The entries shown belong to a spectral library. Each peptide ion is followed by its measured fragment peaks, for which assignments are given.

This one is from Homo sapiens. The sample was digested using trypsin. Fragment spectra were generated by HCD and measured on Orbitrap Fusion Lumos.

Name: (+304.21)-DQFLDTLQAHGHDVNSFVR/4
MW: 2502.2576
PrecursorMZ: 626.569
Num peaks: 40
120.080 561 immonium F
175.119 98 y1
195.087 52 internal-HG
217.081 59 internal-DT
229.118 50 internal-LD
312.155 87 internal-LDT-H2O
330.165 56 internal-LDT
420.241 313 b1
437.267 134
508.287 56 y4
515.756 58 y9++
520.305 112 a2
548.299 999 b2
552.372 64
584.285 194 y10++
602.285 85
619.804 120 y11++
622.329 137 y5
666.318 48
667.373 190 a3
674.827 84 y12-H2O++
675.321 145 y12-NH3++
678.341 58 b3-NH3
683.833 56 y12++
695.367 693 b3
721.398 230 y6
740.375 102 y13++
790.898 135 y14++
808.451 57 b4
836.424 205 y7
839.407 67 y15-H2O++
839.903 79 y15-NH3++
848.412 264 y15++
904.953 72 y16++
923.478 101 b5
973.482 194 y8
1030.503 537 y9
1167.562 274 y10
1238.599 161 y11
1366.657 46 y12
Confidence: 99%